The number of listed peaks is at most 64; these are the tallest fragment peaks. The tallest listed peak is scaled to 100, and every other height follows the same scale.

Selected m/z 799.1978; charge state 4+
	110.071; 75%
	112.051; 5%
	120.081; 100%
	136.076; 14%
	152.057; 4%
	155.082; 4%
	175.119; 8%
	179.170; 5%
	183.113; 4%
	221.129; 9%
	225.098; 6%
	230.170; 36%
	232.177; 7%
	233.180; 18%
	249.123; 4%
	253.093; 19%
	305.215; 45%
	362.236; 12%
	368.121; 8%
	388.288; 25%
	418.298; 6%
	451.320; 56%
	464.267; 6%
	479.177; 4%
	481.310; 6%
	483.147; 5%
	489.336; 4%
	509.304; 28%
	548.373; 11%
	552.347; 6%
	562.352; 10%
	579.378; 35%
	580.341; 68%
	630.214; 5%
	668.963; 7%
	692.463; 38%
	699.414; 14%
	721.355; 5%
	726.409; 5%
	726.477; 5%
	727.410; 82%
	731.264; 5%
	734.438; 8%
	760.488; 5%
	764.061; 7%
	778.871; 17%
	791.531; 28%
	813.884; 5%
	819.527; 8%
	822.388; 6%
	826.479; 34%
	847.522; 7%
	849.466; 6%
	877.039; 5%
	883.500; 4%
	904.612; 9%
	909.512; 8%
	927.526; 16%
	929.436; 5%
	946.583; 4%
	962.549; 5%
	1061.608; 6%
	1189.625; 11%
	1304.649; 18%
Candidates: {"[TMTpro]-GFAFVTFDDHDSVDK[TMTpro]IVIQK[TMTpro]": "confident"}
PTMs: a TMTpro tag on the N-terminus, a TMTpro tag on K15 and a TMTpro tag on K20
Molecular formula: C129[13C]21H232N28[15N]6O41
Calculated mass: 3192.7641 Da
Error: -0.6 ppm
Matched intensity: 80%
Backbone bonds with an ion: 18 of 19
Stretches of unproven order: F7-D8
Annotated peaks:
m/z 120.081: Imm-F
m/z 727.410: b4+
m/z 110.071: Imm-H
m/z 580.341: b3+
m/z 451.320: y1+
m/z 305.215: cleaved tag
m/z 692.463: y3+
m/z 579.378: y2+
m/z 826.479: b5+
m/z 509.304: b2+
m/z 791.531: y4+
m/z 253.093: int(DH)
m/z 1304.649: b9+
m/z 778.871: b11++
m/z 927.526: b6+
m/z 699.414: a4+
m/z 362.236: b1+
m/z 1189.625: b8+
m/z 562.352: y2-NH3+
m/z 904.612: y5+
m/z 221.129: int(TF-CO)
m/z 909.512: b6-H2O+
m/z 734.438: int(SVDK[TMTpro])
m/z 819.527: y9++
m/z 368.121: int(DDH)
m/z 764.061: b15+++
m/z 668.963: y6++
m/z 481.310: a2+
m/z 225.098: int(DH-CO)
m/z 552.347: a3+
m/z 822.388: b12++
m/z 877.039: y10++
m/z 929.436: b14++
m/z 760.488: int(VDK[TMTpro]I)
m/z 721.355: b10++
m/z 483.147: int(DDHD)
m/z 726.477: y7++
m/z 249.123: int(TF)
m/z 479.177: int(TFDD)

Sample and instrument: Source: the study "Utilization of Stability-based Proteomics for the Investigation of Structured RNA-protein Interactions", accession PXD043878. Organism(s): Homo sapiens. Recorded for this sample: strain: LNCaP; material: nuclear lysate. The digest was prepared with trypsin. Tandem mass spectra were obtained on Orbitrap Exploris 480 by means of HCD fragmentation.